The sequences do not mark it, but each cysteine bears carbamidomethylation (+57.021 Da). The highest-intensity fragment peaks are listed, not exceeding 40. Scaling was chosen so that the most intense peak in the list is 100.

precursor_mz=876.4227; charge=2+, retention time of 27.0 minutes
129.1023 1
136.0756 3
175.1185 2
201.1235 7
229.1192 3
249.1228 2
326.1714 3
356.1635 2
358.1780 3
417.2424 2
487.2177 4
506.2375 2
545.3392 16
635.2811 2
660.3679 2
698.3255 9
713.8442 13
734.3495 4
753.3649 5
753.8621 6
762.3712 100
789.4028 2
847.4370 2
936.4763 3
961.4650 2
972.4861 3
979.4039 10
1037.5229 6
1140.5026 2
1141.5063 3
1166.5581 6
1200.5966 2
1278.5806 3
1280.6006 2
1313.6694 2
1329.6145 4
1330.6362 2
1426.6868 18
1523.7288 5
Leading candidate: DLPPYETFEDLREK
Confidence in the match: 0.90
Formula: C79H118N18O27
Theoretical neutral mass: 1750.8414 Da
Backbone bonds with an ion: 9 of 13
Source protein: E3 ubiquitin-protein ligase NEDD4-like (NEDD4L, Q96PU5)
Location: 947-960
Species: Homo sapiens
Observed mass: 1750.831 Da
Residues the ladder does not order: D1-L2, L11-K14
Fragment assignments:
129.1023 1 y1-H2O
136.0756 3 immonium Y
175.1185 2 unknown
201.1235 7 a2
229.1192 3 b2
249.1228 2 TF internal
326.1714 3 b3
356.1635 2 unknown
358.1780 3 PPY internal
417.2424 2 unknown
487.2177 4 PPYE internal
506.2375 2 unknown
545.3392 16 y4
635.2811 2 unknown
660.3679 2 y5
698.3255 9 unknown
713.8442 13 y11++
734.3495 4 unknown
753.3649 5 y12-H2O++
753.8621 6 y12-NH3++
762.3712 100 y12++
789.4028 2 y6
847.4370 2 unknown
936.4763 3 y7
961.4650 2 unknown
972.4861 3 unknown
979.4039 10 unknown
1037.5229 6 y8
1140.5026 2 unknown
1141.5063 3 unknown
1166.5581 6 y9
1200.5966 2 unknown
1278.5806 3 unknown
1280.6006 2 unknown
1313.6694 2 unknown
1329.6145 4 y10
1330.6362 2 unknown
1426.6868 18 y11
1523.7288 5 y12

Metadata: The sample was obtained from Homo sapiens. Conditions of this sample: run type: fraction series; strain: Hep3B; material: cells; health: hepatocellular carcinoma; method: Q Exactive, data-dependent LC-MS/MS; fraction: fraction 22. Fragmentation used: HCD.